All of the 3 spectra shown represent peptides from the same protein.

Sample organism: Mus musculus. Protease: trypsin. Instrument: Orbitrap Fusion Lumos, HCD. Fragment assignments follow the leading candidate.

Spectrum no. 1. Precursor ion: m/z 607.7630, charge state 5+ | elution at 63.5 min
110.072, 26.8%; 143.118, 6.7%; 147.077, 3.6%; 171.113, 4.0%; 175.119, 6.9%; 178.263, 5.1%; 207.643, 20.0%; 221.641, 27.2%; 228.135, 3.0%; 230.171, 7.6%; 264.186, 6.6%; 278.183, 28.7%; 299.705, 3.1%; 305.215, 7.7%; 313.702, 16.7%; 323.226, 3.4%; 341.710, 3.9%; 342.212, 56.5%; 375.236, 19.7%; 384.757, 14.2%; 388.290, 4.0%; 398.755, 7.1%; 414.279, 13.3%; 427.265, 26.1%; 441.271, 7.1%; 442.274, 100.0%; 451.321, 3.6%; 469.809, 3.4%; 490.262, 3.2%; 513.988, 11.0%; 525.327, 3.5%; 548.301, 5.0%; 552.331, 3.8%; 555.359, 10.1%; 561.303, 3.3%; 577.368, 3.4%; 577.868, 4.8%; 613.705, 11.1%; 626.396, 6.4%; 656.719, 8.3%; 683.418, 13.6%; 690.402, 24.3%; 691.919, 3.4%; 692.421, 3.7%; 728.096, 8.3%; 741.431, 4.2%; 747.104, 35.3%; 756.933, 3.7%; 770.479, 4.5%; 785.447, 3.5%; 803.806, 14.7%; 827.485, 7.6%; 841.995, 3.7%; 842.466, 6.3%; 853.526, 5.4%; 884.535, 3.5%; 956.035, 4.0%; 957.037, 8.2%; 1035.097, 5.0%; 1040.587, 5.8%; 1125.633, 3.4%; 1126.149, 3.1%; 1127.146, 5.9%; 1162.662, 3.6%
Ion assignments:
ion	m/z
y1	175.119
y3	375.236
y4	490.262
y5	561.303
y8^2	770.479
y8^3	513.988
y9^3	552.331
y10^2	884.535
y11^3	613.705
y12^3	656.719
y13^2	1035.097
y13^3	690.402
y14^3	728.096
y15^3	747.104
y17^3	803.806
y18^3	827.485
b1	442.274
b1^2	221.641
b2	555.359
b2^2	278.183
b3	626.396
b3^2	313.702
b4	683.418
b4^2	342.212
b5^2	398.755
b6	853.526
b6^2	427.265
b8-18^2	525.327
a1	414.279
int(GL-28)	143.118
int(GL)	171.113
int(GLG)	228.135
Imm-H	110.072
intact tag	305.215
Peptide matches:
- [TMTpro]-HLAGLGLTEAIDK[TMTpro]NK[TMTpro]ADLSR - 99%

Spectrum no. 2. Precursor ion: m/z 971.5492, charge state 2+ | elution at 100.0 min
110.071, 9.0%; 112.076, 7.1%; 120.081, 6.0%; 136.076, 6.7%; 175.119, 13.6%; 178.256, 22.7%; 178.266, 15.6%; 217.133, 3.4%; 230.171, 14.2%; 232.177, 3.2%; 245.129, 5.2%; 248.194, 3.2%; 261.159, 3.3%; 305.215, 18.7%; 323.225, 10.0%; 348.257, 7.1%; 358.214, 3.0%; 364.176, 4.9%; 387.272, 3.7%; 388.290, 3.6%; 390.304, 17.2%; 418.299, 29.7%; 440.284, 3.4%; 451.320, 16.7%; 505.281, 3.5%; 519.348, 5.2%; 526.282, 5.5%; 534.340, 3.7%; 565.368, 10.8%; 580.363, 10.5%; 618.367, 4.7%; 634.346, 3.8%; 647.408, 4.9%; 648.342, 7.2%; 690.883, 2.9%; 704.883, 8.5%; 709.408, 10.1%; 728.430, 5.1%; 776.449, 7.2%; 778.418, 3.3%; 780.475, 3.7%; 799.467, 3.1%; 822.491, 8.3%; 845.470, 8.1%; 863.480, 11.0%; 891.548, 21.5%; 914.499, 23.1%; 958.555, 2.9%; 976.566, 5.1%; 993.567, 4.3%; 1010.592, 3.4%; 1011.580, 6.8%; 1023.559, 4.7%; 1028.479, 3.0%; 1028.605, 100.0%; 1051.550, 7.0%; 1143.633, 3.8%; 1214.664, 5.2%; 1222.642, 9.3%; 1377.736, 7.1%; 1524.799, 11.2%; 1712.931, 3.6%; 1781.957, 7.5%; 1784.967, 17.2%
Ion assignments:
ion	m/z
y1	175.119
y3	387.272
y4	534.340
y7	891.548
y8	1028.605
y9	1143.633
y10	1214.664
y11	1377.736
y12	1524.799
b1	418.299
b2	565.368
b3	728.430
b4	799.467
b5	914.499
b6	1051.550
b6^2	526.282
b8^2	648.342
b9^2	704.883
b10^2	778.418
y8-17	1011.580
a1	390.304
a6	1023.559
int(PF-28)	217.133
int(PF)	245.129
int(FI)	261.159
int(PFI)	358.214
int(PFIF)	505.281
int(PFIFL)	618.367
Imm-H	110.071
Imm-F	120.081
Imm-Y	136.076
intact tag	305.215
Peptide matches:
- [TMTpro]-LFYADHPFIFLVR - 99%

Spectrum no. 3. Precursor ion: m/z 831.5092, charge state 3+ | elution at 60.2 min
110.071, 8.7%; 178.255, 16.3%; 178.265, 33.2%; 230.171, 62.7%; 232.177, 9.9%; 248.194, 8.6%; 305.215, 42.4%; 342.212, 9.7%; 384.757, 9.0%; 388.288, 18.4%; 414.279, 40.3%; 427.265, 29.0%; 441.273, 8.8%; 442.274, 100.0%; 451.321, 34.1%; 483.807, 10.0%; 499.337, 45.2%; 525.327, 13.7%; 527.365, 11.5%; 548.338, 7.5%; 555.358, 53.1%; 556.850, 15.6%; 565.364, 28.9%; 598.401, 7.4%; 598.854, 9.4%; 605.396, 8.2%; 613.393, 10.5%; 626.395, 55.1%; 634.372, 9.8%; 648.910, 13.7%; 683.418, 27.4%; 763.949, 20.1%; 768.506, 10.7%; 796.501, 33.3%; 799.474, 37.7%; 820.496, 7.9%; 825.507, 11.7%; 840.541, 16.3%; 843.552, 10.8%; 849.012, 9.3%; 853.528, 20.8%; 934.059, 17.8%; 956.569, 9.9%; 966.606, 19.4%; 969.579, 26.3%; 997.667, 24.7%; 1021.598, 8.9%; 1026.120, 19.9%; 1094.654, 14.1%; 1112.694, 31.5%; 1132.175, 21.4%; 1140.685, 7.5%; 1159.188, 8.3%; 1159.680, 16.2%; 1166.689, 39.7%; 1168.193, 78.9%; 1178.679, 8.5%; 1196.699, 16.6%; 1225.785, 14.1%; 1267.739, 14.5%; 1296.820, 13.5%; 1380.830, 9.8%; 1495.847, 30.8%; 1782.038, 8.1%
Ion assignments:
ion	m/z
y1	451.321
y2	565.364
y3	997.667
y3^2	499.337
y4	1112.694
y4^2	556.850
y5	1225.785
y5^2	613.393
y6	1296.820
y6^2	648.910
y8^2	763.949
y9^2	820.496
y10^2	849.012
y12^2	934.059
y13^2	969.579
y14^2	1026.120
b1	442.274
b2	555.358
b3	626.395
b4	683.418
b4^2	342.212
b5	796.501
b6	853.528
b6^2	427.265
b7	966.606
b7^2	483.807
b9	1196.699
b9^2	598.854
b10	1267.739
b10^2	634.372
b11	1380.830
b12	1495.847
b14^2	1021.598
y2-17	548.338
b8-18^2	525.327
b9-18	1178.679
a1	414.279
a2	527.365
a3	598.401
a5	768.506
p-18^3	825.507
Imm-H	110.071
intact tag	305.215
Peptide matches:
- [TMTpro]-HLAGLGLTEAIDK[TMTpro]NK[TMTpro] - 99%

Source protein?
Serpin H1 (Serpinh1, P19324).

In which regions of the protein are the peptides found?
HLAGLGLTEAIDKNK (319-333), HLAGLGLTEAIDKNKADLSR (319-338), LFYADHPFIFLVR (380-392).

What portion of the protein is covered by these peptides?
The protein has 417 residues and they cover 33 of them (8%).